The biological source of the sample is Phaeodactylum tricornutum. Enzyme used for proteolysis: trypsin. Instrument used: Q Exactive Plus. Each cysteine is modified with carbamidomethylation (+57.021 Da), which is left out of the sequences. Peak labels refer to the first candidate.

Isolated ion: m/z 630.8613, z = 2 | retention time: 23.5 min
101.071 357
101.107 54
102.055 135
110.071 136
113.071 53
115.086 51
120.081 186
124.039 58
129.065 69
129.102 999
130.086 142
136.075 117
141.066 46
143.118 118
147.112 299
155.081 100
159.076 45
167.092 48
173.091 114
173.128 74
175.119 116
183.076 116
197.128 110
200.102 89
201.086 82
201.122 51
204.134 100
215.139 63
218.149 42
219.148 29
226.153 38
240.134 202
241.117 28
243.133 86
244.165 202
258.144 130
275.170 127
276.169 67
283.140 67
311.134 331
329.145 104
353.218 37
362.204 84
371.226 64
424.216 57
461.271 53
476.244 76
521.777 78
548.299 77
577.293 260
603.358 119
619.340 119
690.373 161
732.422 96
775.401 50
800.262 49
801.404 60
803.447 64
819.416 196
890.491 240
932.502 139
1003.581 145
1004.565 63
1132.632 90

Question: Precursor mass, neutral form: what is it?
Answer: (m/z − 1.00728) × 2 = 1259.708 Da.

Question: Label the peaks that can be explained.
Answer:
| m/z | ion |
|---|---|
| 147.112 | y1 |
| 218.149 | y2 |
| 275.170 | y3 |
| 461.271 | y5 |
| 548.299 | y6 |
| 619.340 | y7 |
| 732.422 | y8 |
| 803.447 | y9 |
| 890.491 | y10 |
| 1003.581 | y11 |
| 1132.632 | y12 |
| 258.144 | b2 |
| 371.226 | b3 |
| 129.102 | y1-H2O |
| 130.086 | y1-NH3 |
| 201.122 | y2-NH3 |
| 240.134 | b2-H2O |
| 241.117 | b2-NH3 |
| 353.218 | b3-H2O |
| 101.107 | a1 |
| 102.055 | Imm-E |

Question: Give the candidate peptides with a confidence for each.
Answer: KEISALASSVGAK, very high, 99%
Probably mixed in: EAQLEITNSQK, 2+, precursor 630.83. Ions: b2 201.086, b3 329.145, y3 362.204, y4 476.244, y5 577.293, y6 690.373, y7 819.416, y8 932.502